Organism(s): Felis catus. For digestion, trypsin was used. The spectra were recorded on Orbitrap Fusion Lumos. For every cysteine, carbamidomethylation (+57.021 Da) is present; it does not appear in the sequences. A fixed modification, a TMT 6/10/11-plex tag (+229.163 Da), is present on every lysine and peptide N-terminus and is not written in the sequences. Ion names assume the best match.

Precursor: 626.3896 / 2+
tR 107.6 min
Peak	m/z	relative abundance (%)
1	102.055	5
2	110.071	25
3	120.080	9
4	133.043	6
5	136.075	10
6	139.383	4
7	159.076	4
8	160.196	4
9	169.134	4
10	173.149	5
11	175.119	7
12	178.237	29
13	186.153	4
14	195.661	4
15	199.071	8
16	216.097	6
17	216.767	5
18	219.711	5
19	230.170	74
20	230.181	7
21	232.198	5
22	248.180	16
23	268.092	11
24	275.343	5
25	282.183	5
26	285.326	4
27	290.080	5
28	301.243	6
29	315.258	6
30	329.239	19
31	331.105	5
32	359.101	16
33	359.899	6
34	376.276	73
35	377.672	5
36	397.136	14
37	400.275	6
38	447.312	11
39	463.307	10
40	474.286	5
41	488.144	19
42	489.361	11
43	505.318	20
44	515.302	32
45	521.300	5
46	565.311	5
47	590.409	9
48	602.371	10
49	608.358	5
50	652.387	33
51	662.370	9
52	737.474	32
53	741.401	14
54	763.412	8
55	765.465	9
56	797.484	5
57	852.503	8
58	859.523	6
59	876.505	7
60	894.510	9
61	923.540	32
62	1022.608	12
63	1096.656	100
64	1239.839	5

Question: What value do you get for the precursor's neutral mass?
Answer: Neutral mass: 1250.765 Da; formula: (m/z − 1.00728) × 2.

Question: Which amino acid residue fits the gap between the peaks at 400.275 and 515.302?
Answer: The interval measures 115.027 and matches aspartate (D), residue mass 115.027.

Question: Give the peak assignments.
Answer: 120.080 -> imm(F) | 230.170 -> whole tag | 301.243 -> a(1) | 329.239 -> b(1) | 376.276 -> y(1) | 400.275 -> b(2) | 489.361 -> y(2) | 515.302 -> b(3) | 590.409 -> y(3) | 662.370 -> b(4) | 737.474 -> y(4) | 763.412 -> b(5) | 852.503 -> y(5) | 876.505 -> b(6) | 923.540 -> y(6)

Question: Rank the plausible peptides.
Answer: VADFTLK 99%